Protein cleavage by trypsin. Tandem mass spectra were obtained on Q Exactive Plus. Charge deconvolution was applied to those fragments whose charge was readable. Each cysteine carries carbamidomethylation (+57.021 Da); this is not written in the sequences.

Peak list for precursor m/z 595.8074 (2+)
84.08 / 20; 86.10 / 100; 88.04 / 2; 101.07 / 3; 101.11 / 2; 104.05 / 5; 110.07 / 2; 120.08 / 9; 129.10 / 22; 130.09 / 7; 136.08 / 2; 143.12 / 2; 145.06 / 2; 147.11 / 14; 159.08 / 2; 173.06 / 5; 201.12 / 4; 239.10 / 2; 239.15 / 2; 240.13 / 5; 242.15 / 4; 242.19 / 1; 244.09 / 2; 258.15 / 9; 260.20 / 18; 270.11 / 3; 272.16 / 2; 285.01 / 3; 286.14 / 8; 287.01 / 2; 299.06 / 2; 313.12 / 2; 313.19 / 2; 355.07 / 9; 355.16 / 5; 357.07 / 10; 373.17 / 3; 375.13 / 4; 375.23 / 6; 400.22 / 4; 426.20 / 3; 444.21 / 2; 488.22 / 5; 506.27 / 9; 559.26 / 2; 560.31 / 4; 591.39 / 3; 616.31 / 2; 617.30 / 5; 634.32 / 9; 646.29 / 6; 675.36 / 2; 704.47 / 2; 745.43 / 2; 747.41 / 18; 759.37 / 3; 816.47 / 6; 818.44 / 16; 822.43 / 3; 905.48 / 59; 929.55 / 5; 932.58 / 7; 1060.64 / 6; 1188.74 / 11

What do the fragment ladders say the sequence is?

Precursor m/z 595.8074 at 2+ works out to 1189.600 Da neutral mass.

y ladder (C-terminus first), start = water + proton (19.018):
y1 147.11: +128.09 = K
y2 260.20: +113.09 = L/I
y3 375.23: +115.03 = D
y4 506.27: +131.04 = M
y5 634.32: +128.05 = Q
y6 747.41: +113.09 = L/I
y7 818.44: +71.03 = A
y8 905.48: +87.04 = S
Gap between the last y ion and the whole peptide (MH+): 285.13 = a gap (could be E + R, in either order)

b ions, from the N-terminus, starting at a proton (1.007):
b2 173.06: +172.05 = a gap (could be D + G, in either order)
b3 286.14: +113.08 = L/I
b4 373.17: +87.03 = S
b5 444.21: +71.04 = A

So far the sequence reads [172.05]LSALQMDLK, with masses in place of the unread parts. Each L may be isoleucine.

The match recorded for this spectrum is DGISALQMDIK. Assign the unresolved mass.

172.05 = DG (calculated 172.048)
Its calculated mass is 1189.601 Da, and the precursor gives 1189.600.

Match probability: 99%
Peak annotations: {"y1 +K": 147.11, "y2 +I": 260.20, "y3 +D": 375.23, "y4 +M": 506.27, "y5 +Q": 634.32, "y6 +L": 747.41, "y7 +A": 818.44, "y8 +S": 905.48, "b2 +DG": 173.06, "b3 +I": 286.14, "b4 +S": 373.17, "b5 +A": 444.21, "y1-H2O": 129.10, "y1-NH3": 130.09, "y2-H2O": 242.19, "y5-H2O": 616.31, "y5-NH3": 617.30, "b4-H2O": 355.16, "b5-H2O": 426.20, "a1": 88.04, "a2": 145.06, "a3": 258.15, "SA internal": 159.08, "IS internal": 201.12, "LQ internal": 242.15, "ISA internal": 272.16, "ALQ internal": 313.19, "QMD internal": 375.13, "SALQ internal": 400.22, "LQMD internal": 488.22, "imm. K-NH3": 84.08, "imm. L/I": 86.10, "imm. Q": 101.07, "imm. K": 101.11, "imm. M": 104.05}